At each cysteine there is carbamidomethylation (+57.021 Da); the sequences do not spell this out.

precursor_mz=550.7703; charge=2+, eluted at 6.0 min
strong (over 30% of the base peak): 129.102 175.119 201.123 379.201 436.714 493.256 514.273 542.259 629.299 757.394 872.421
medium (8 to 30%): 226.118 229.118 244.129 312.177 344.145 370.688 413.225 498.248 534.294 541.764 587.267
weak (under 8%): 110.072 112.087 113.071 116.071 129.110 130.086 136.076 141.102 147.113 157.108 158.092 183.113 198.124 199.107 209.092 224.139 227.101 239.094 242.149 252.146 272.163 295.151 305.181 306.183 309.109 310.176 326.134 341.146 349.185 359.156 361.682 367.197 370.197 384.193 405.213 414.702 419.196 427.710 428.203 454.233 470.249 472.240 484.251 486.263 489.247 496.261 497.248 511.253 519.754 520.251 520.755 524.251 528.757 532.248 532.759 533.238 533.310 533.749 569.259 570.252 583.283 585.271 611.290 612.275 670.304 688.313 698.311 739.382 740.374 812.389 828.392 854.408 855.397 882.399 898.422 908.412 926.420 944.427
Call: DLDKDTTHR (almost certain)
Molecular formula: C44H73N15O18 | Theoretical neutral mass: 1099.5258 Da | Precursor error: +0.2 ppm | Matched intensity: 80% | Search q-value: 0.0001 | Protein: ABC transporter E family member 2 (AXG93_242s1020, A0A176VNR2) | Species: Marchantia polymorpha | Measured neutral mass: 1099.526 Da
Annotation: imm H = 110.07 | imm R-NH3 = 112.09 | y1-H2O = 157.11 | y1-NH3 = 158.09 | y1 = 175.12 | a2 = 201.12 | b2 = 229.12 | internal-DK = 244.13 | y2-NH3 = 295.15 | y2 = 312.18 | b3-H2O = 326.13 | b3 = 344.15 | internal-DKD = 359.16 | y6-H2O^2 = 370.20 | y6-NH3^2 = 370.69 | y6^2 = 379.20 | y3 = 413.23 | y7-H2O^2 = 427.71 | y7-NH3^2 = 428.20 | y7^2 = 436.71 | b4-H2O = 454.23 | b4 = 472.24 | y8-H2O^2 = 484.25 | y8^2 = 493.26 | y4-H2O = 496.26 | y4-NH3 = 497.25 | y4 = 514.27 | p-H2O^2 = 541.76 | p-NH3^2 = 542.26 | b5-H2O = 569.26 | b5 = 587.27 | y5-H2O = 611.29 | y5-NH3 = 612.28 | y5 = 629.30 | b6-H2O = 670.30 | b6 = 688.31 | y6-H2O = 739.38 | y6-NH3 = 740.37 | y6 = 757.39 | y7-H2O = 854.41 | y7-NH3 = 855.40 | y7 = 872.42 | a8 = 898.42 | b8-H2O = 908.41 | b8 = 926.42

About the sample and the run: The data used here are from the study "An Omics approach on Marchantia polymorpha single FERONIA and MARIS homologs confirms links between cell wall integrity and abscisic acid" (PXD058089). The biological material was derived from Marchantia polymorpha. Experimental condition: run type: fraction series; material: thallus with rhizoids; pooled conditions: Tak-1, Tak-2, Mpfer-1, Mpmri-1; extract: strong cation exchange fractionation; fraction: SCX fraction 7. Proteolytic enzyme: trypsin. The mass spectrometer used was Q Exactive Plus, with HCD as the fragmentation method.